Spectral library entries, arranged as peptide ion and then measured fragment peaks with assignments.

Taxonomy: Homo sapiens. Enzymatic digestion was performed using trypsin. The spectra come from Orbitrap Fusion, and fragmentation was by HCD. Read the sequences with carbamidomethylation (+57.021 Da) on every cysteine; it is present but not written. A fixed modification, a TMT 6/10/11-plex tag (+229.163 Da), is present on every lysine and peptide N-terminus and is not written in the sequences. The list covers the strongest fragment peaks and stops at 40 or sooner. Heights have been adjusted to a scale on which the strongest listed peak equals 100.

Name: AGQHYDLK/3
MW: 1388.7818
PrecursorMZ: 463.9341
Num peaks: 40
133.043 3
136.075 53 imm Y
173.149 3
175.118 4
175.156 3
176.159 3
188.159 3
221.103 4
226.271 7
230.170 59 intact tag
248.180 24
273.133 4
273.212 3 a1+
289.665 13
298.178 20
301.206 7 b1+
308.193 5
312.176 14 b4++
322.190 4
358.228 22 b2+
375.255 15
376.275 45 y1+
402.215 6
413.782 5
451.221 12 b6++
458.292 35 a3+
473.332 4
485.283 4
486.286 100 b3+
489.359 36 y2+
505.318 7
565.285 3
566.279 5
595.349 11 a4+
604.386 40 y3+
606.329 3
617.841 5
623.345 14 b4+
626.347 3
767.450 20 y4+
Probability: 99%

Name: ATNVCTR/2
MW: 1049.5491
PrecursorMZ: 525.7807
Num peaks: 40
133.043 37 imm C(cam)
158.092 19 y1-NH3+
171.075 8
175.118 69 y1+
186.152 9
188.158 9
226.270 17
230.169 100 intact tag
259.140 18 y2-NH3+
273.212 17 a1+
276.164 12 y2+
301.203 21 b1+
301.242 10
329.234 15
402.252 16 b2+
419.169 23 y3-NH3+
436.193 8 y3+
480.270 15
488.299 9 a3+
503.767 16
516.297 93 b3+
516.773 11 precursor-H2O++
517.293 19
587.370 31 a4+
588.365 10
615.365 56 b4+
649.300 10 y5+
684.380 11
722.405 22
747.394 14 a5+
750.356 23 y6+
775.392 27 b5+
821.381 24
852.411 7
875.410 7
876.409 11
878.411 13
892.426 60
895.434 90
896.431 97
Probability: 99%

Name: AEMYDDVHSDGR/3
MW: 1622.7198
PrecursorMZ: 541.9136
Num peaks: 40
136.075 55 imm Y
158.092 11 y1-NH3+
166.061 9
175.119 13 y1+
215.114 6 y2-NH3+
225.098 10 internal HS
226.253 8
226.283 15
230.169 22 intact tag
232.140 100 y2+
237.134 11 internal VH
273.212 6 a1+
277.127 15 y5-H2O++
279.097 6 internal YD
286.132 49 y5++
301.207 15 b1+
335.667 9 y6++
340.127 8 internal HSD
347.167 11 y3+
394.122 5 internal YDD
402.255 10 a2+
430.249 56 b2+
434.199 63 y4+
509.811 5
533.296 11 a3+
553.246 4 y5-H2O+
554.231 7 y5-NH3+
561.289 59 b3+
571.255 37 y5+
603.320 5
670.325 10 y6+
696.344 5
724.351 9 b4+
785.346 8 y7+
839.379 23 b5+
882.414 8
900.388 7 y8+
954.180 5
954.407 77 b6+
1053.492 6
Probability: 99%

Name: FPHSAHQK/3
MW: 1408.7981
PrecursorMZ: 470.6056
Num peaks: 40
175.118 27
181.108 9 internal AH-CO
188.159 11
209.103 10 internal AH
226.277 20
230.169 100 intact tag
235.118 20 internal PH
248.180 27
292.179 40
303.680 13
306.177 24 b3++
321.199 48 y3++
335.697 9
340.688 26 b4-H2O++
349.244 22 a1+
349.690 24 b4++
362.210 13
369.245 11
376.208 12 b5-H2O++
376.274 68 y1+
377.235 72 b1+
400.274 13
439.744 14
461.775 14
474.291 24 b2+
486.322 10 y2-H2O+
487.307 25 y2-NH3+
504.332 87 y2+
529.316 38
600.357 19
611.349 17 b3+
641.391 24 y3+
670.386 9 a4+
698.381 21 b4+
712.352 18
741.420 11 a5+
769.423 19 b5+
782.440 10 y5-NH3+
783.432 11
809.401 9
Probability: 99%